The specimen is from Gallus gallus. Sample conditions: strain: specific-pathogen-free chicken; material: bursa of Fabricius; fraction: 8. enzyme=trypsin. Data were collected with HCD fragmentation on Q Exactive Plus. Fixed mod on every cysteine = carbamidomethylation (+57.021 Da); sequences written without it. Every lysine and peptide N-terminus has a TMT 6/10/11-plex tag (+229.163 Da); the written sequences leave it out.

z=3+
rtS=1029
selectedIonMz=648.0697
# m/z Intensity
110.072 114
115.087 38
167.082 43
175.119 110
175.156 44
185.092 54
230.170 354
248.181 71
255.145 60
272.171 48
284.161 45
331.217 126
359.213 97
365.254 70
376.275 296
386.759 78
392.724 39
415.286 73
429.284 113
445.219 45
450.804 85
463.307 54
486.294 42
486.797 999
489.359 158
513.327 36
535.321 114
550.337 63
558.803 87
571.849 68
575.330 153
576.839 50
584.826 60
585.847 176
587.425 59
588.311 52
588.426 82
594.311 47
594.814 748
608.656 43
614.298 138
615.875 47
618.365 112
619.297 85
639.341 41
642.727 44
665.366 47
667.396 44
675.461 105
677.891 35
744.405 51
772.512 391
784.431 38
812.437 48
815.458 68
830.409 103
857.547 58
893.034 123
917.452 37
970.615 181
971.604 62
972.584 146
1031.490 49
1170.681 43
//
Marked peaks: 376.275 is y1 +K; 489.359 is y2 +I; 588.426 is y3 +V; 675.461 is y4 +S; 772.512 is y5 +P; 386.759 is y5^2+; 970.615 is y7 +PT; 587.425 is b1 +K; 365.254 is b3^2+ +AA; 429.284 is b4^2+ +Q; 972.584 is b5 +D; 486.797 is b5^2+; 535.321 is b6^2+ +P; 1170.681 is b7 +T; 585.847 is b7^2+; 677.891 is b9^2+ +PS; 576.839 is b7-18^2+; 971.604 is precursor^2+; 167.082 is int PS-18; 185.092 is int PS; 284.161 is int PSV; 230.170 is intact tag
First choice: KAAQDPTPSVIK
Posterior probability: 99%
Close rivals: nothing close
PTMs: only the fixed ones | Monoisotopic mass: 1941.1867 Da | Mass error: +0.3 ppm | Explained intensity: 51% | Backbone bonds with an ion: 10 of 11 | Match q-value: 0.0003 | From protein: ETS transcription factor ELK4 (ELK4, A0A8V1A1Q6) | Position in protein: 223-234 | Stretches of unproven order: none